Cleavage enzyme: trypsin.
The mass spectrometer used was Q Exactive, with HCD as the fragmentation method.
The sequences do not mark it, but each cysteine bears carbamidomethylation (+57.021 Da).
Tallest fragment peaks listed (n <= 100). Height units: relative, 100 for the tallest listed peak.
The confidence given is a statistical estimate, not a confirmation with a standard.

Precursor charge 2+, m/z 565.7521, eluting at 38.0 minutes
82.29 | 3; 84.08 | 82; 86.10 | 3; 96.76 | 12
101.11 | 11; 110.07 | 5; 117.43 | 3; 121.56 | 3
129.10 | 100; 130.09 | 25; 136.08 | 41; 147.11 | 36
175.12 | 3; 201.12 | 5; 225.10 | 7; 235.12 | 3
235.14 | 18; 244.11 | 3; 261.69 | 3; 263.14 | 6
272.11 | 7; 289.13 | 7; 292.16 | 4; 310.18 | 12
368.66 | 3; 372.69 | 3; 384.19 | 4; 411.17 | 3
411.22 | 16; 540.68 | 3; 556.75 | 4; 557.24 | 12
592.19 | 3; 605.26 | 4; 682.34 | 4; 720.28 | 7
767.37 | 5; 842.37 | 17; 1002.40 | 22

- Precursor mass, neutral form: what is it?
  It is 1129.490 Da, since (m/z − 1.00728) × 2 gives that value.

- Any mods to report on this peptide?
  No, none.

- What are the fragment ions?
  {"y1": 147.11, "y2": 310.18, "y3": 411.22, "y6": 682.34, "y7": 842.37, "y8": 1002.40, "b2": 289.13, "b6": 720.28, "b7 2+": 411.17, "y1-H2O": 129.10, "y1-NH3": 130.09, "y2-H2O": 292.16, "b2-NH3": 272.11, "a1": 101.11, "precursor-H2O 2+": 556.75, "precursor-NH3 2+": 557.24, "K-NH3 immonium": 84.08, "Y immonium": 136.08}

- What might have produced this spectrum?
  KCCGVDTYK
Estimated probability: 99%

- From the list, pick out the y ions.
  y1, y2, y3, y6, y7 and y8.

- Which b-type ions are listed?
  b2, b6 and b7.

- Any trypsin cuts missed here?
  The sequence shows 1: after K1.

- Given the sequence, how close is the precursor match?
  From the calculated m/z, 565.7521, an error of 0.0 ppm follows.